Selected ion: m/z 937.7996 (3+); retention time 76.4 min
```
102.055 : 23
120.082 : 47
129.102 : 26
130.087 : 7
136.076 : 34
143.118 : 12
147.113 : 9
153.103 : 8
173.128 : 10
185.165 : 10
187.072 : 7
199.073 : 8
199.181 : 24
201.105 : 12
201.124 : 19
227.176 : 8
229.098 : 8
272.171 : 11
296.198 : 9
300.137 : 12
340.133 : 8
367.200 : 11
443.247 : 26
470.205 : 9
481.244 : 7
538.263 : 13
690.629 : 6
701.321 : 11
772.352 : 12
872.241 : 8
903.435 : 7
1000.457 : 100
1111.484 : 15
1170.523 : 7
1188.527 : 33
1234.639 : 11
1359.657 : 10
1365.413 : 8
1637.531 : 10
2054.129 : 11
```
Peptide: LLSLEDDSEGEVALVIQPMAYGNYGK (90%)
Intensity explained: 61%
Bonds covered: 8 of 25
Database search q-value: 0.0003
Observed mass: 2810.377 Da
Order taken from the database: S3-E11, V12-Q17, P18-A20, Y24-G25
Ions assigned: immonium E (102.055) | y1-H2O (129.102) | y1-NH3 (130.087) | immonium Y (136.076) | y1 (147.113) | LS-CO internal (173.128) | EG internal (187.072) | a2 (199.181) | LS internal (201.124) | b2 (227.176) | b3-H2O (296.198) | PMA internal (300.137) | y3 (367.200) | y4 (481.244) | y5 (538.263) | y6 (701.321) | y9 (1000.457) | y10-NH3 (1111.484) | b11-H2O (1170.523) | b11 (1188.527)

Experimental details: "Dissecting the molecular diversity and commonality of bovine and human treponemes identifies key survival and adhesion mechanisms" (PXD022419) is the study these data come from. Experimental condition: material: cell pellet. Proteins were subjected to digestion with trypsin. These spectra were measured on Q Exactive.